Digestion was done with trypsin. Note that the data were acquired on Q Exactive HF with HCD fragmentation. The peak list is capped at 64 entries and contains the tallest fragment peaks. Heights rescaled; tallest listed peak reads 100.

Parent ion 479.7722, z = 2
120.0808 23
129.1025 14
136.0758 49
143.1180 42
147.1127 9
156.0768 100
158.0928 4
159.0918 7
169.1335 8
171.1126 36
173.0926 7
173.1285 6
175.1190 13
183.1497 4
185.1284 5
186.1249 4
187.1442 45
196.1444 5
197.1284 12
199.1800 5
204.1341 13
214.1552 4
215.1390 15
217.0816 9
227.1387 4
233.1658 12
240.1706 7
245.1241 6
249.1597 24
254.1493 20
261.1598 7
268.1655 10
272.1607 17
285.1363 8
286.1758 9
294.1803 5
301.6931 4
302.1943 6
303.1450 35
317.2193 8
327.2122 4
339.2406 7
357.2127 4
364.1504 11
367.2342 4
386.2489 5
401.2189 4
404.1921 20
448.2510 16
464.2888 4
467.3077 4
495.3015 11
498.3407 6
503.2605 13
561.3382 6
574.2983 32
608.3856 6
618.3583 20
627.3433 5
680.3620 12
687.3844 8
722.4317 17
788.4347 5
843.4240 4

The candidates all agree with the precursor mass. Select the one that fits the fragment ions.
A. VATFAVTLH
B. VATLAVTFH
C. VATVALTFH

B
Matched b and y ions per candidate: 5 for A, 9 for B and 7 for C.

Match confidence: secure, 99%
What each peak is: imm(F) = 120.0808, a2 = 143.1180, y1 = 156.0768, b2 = 171.1126, internal AT = 173.0926, internal LA = 185.1284, internal TL-28 = 187.1442, internal TL-18 = 197.1284, internal TL = 215.1390, b3-18 = 254.1493, internal ATL-18 = 268.1655, b3 = 272.1607, y2-18 = 285.1363, internal ATL = 286.1758, y2 = 303.1450, internal ATLA = 357.2127, b4-18 = 367.2342, y3 = 404.1921, y4 = 503.2605, y5 = 574.2983, y6 = 687.3844, y7 = 788.4347